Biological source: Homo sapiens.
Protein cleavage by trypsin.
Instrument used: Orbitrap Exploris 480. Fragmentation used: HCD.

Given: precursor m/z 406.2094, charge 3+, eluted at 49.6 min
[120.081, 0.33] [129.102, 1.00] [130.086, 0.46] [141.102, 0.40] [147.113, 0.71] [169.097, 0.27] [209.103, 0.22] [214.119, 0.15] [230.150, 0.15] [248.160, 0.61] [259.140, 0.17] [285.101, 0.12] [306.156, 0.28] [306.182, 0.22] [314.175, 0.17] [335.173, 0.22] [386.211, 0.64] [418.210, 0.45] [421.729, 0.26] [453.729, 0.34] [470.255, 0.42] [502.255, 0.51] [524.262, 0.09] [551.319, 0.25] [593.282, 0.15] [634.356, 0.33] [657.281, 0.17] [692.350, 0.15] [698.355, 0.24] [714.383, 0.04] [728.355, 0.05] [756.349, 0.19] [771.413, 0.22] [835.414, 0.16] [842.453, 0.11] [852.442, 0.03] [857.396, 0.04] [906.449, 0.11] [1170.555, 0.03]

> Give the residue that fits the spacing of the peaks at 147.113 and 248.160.
The gap is 101.047, which matches threonine (T), residue mass 101.048.

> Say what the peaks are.
147.113,y1 +K
248.160,y2 +T
551.319,y5 +FGV
698.355,y6 +M[+15.9949]
835.414,y7 +H
418.210,y7++
906.449,y8 +A
453.729,y8++
502.255,y9++ +P
335.173,y9+++
214.119,b3 +GGV
129.102,y1-H2O
130.086,y1-NH3
230.150,y2-H2O
634.356,y6-CH4SO
771.413,y7-CH4SO
386.211,y7-CH4SO++
842.453,y8-CH4SO
421.729,y8-CH4SO++
470.255,y9-CH4SO++
141.102,internal PA-CO
169.097,internal PA
209.103,internal AH
285.101,internal HM[+15.9949]
306.156,internal PAH
657.281,internal PAHM[+15.9949]FG
120.081,immonium F

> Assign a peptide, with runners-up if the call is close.
GGVPAHM[+15.9949]FGVTK (high, 99%)